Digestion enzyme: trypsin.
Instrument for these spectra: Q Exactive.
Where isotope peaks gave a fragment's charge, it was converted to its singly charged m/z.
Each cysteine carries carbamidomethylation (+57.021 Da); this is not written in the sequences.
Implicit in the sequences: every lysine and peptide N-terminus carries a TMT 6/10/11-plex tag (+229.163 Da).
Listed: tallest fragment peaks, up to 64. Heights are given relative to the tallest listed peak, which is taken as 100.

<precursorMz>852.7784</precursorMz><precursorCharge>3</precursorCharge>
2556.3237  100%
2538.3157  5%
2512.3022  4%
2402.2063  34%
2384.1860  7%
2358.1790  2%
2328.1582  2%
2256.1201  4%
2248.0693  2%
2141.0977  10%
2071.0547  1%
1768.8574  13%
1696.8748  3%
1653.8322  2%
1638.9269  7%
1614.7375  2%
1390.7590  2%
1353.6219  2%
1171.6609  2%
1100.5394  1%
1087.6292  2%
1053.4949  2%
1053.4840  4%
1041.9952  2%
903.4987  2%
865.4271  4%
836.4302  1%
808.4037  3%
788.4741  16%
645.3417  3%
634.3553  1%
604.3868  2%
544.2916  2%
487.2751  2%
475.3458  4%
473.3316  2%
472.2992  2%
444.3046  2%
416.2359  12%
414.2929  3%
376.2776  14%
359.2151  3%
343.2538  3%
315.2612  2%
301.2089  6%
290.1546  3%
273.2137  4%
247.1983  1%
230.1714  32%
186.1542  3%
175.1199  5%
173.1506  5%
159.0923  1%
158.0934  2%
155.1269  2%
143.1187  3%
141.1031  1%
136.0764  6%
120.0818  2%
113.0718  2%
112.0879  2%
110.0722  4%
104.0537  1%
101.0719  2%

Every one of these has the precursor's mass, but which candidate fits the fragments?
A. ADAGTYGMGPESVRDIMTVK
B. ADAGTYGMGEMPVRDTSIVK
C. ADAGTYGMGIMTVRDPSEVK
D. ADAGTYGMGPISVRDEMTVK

C; ADAGTYGMGIMTVRDPSEVK.

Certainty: 0.99
Marked peaks: 376.2776 = y1 +K | 475.3458 = y2 +V | 604.3868 = y3 +E | 788.4741 = y5 +PS | 903.4987 = y6 +D | 1390.7590 = y10 | 2141.0977 = y18 | 2256.1201 = y19 +D | 301.2089 = b1 +A | 416.2359 = b2 +D | 487.2751 = b3 +A | 544.2916 = b4 +G | 645.3417 = b5 +T | 808.4037 = b6 +Y | 865.4271 = b7 +G | 1053.4840 = b9 +MG | 1653.8322 = b14 | 1768.8574 = b15 +D | 273.2137 = a1 | 2556.3237 = prec | 104.0537 = Imm-M | 112.0879 = Imm-R-NH3 | 136.0764 = Imm-Y | 230.1714 = tag ion